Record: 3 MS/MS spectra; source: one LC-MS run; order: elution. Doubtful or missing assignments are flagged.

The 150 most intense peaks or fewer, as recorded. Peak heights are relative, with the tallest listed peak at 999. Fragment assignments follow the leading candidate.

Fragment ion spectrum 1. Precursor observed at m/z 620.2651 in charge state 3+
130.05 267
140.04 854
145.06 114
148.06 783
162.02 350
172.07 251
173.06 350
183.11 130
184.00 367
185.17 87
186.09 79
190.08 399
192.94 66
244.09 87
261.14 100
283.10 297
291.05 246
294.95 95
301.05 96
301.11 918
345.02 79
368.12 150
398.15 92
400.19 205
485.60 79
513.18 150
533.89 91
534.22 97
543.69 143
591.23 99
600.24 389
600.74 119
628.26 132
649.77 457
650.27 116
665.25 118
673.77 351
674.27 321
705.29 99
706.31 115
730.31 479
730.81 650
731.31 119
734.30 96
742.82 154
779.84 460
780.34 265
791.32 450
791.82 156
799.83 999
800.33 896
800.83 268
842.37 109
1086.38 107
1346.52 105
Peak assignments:
148.06 → y1+
261.14 → y2+
398.15 → y3+
513.18 → y4+
1346.52 → y11+
673.77 → y11++
730.31 → y12++
779.84 → y13++
173.06 → b2+
301.11 → b3+
400.19 → b4+
799.83 → b14++
130.05 → y1-H2O+
665.25 → y11-NH3++
283.10 → b3-H2O+
791.32 → b14-NH3++
145.06 → a2+
186.09 → internal-GQ
244.09 → internal-NE
674.27 → y11++ isotope
730.81 → y12++ isotope
731.31 → y12++ 2nd isotope
780.34 → y13++ isotope
791.82 → b14-NH3++ isotope
800.33 → b14++ isotope
800.83 → b14++ 2nd isotope
Call: DGQVINETSQHHDDLE and a sodium ion in place of a proton (+21.982 Da), position not fixed by the fragments
Confidence in the match: good, 90%
Precursor neutral mass: 1857.773 Da

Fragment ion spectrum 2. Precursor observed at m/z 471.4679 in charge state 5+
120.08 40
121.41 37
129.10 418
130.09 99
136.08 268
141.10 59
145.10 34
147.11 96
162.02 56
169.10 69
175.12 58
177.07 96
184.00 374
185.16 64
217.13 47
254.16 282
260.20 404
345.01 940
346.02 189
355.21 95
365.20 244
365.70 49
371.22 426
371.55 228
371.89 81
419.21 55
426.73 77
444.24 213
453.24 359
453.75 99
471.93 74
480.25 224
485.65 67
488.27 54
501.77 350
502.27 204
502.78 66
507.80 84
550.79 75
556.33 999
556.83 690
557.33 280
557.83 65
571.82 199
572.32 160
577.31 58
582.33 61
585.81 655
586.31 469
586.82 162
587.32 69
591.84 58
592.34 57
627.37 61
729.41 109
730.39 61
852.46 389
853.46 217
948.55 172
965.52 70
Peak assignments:
147.11 → y1+
260.20 → y2+
507.80 → y9++
556.33 → y10++
371.22 → y10+++
591.84 → y11++
627.37 → y12++
254.16 → b2+
480.25 → b4+
577.31 → b5+
453.24 → b8++
501.77 → b9++
585.81 → b11++
129.10 → y1-H2O+
130.09 → y1-NH3+
444.24 → b8-H2O++
141.10 → internal-AP-CO
169.10 → internal-AP
355.21 → internal-PTR
371.55 → y10+++ isotope
371.89 → y10+++ 2nd isotope
453.75 → b8++ isotope
502.27 → b9++ isotope
502.78 → b9++ 2nd isotope
556.83 → y10++ isotope
557.33 → y10++ 2nd isotope
557.83 → y10++ 3rd isotope
586.31 → b11++ isotope
586.82 → b11++ 2nd isotope
587.32 → b11++ 3rd isotope
592.34 → y11++ isotope
Call: RPPEPEKAPPAAPTRPSALELK with an M+1 precursor
Confidence in the match: firm, 99%
Elemental formula: C105H174N30O31
Precursor neutral mass: 2352.303 Da (M+1 peak)

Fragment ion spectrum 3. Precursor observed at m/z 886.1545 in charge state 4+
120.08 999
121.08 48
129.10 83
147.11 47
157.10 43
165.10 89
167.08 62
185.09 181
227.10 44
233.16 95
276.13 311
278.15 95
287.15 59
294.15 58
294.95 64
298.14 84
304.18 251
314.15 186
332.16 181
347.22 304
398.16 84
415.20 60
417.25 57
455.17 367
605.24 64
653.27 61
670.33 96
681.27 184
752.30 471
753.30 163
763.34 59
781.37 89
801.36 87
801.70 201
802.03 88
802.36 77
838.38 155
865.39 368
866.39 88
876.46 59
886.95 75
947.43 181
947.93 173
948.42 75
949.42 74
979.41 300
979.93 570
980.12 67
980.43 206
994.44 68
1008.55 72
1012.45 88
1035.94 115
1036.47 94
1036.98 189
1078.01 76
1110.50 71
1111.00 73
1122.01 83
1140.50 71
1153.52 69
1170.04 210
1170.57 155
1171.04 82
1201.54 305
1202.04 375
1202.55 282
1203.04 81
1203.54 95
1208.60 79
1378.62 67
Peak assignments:
147.11 → y1+
294.15 → y2+
979.41 → y17++
1201.54 → y21++
801.36 → y21+++
304.18 → b2+
455.17 → b3+
681.27 → b5+
752.30 → b6+
865.39 → b7+
1012.45 → b8+
1140.50 → b9+
129.10 → y1-H2O+
947.43 → y17-CH4SO++
287.15 → b2-NH3+
994.44 → b8-H2O+
653.27 → a5+
157.10 → internal-PS-CO
167.08 → internal-PS-H2O
185.09 → internal-PS
227.10 → internal-PE
276.13 → internal-FQ
298.14 → internal-PEA
314.15 → internal-PSF-H2O
332.16 → internal-PSF
120.08 → imm(F)
121.08 → imm(F) isotope
753.30 → b6+ isotope
801.70 → y21+++ isotope
802.03 → y21+++ 2nd isotope
866.39 → b7+ isotope
947.93 → y17-CH4SO++ isotope
948.42 → y17-CH4SO++ 2nd isotope
1202.04 → y21++ isotope
Call: FRC(triox)PEALFQPSFLGMESC(cam)GIHETTFNSIM(ox)K
Confidence in the match: speculative, 20%
Not ruled out: FRC(triox)PEALFQPSFLGM(ox)ESC(cam)GIHETTFNSIMK, speculative, 15%
The fragments leave the site open.
Precursor neutral mass: 3540.589 Da

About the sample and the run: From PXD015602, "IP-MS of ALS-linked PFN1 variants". Sample from Homo sapiens. For digestion, trypsin was used. The spectra come from Q Exactive, and fragmentation was by HCD.